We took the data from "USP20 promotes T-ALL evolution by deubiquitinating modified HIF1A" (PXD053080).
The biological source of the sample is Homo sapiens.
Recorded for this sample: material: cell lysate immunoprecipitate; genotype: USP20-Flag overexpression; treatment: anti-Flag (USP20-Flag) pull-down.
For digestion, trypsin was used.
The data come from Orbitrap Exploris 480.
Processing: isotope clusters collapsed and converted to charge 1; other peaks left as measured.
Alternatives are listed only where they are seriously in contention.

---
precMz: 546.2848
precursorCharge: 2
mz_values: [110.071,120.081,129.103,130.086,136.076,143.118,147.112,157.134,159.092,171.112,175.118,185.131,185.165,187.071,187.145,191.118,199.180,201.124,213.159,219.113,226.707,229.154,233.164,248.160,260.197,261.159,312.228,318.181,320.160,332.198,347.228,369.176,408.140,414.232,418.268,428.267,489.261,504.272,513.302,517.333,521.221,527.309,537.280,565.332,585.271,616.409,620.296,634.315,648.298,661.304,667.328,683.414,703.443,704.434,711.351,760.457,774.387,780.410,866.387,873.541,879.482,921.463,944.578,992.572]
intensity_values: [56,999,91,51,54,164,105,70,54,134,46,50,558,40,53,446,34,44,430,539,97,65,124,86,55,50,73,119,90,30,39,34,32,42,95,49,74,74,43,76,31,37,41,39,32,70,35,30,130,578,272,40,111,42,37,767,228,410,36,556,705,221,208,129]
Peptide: GIFLGDQWR, 0.99
Modified residues: none
Molecular formula: C51H74N14O13
Calculated mass: 1090.5560 Da
Error: -0.9 ppm
Share of listed intensity explained: 26%
Cleavages seen: 5 of 8
Taxon: Homo sapiens
Precursor neutral mass: 1090.555 Da
Order taken from the database: G1-I2, G5-D6, Q7-W8
Fragment annotation: 120.081 imm(F), 143.118 a2, 159.092 imm(W), 171.112 b2, 175.118 y1, 318.181 b3, 489.261 y3, 537.280 parent-H2O(2+), 661.304 y5, 774.387 y6, 921.463 y7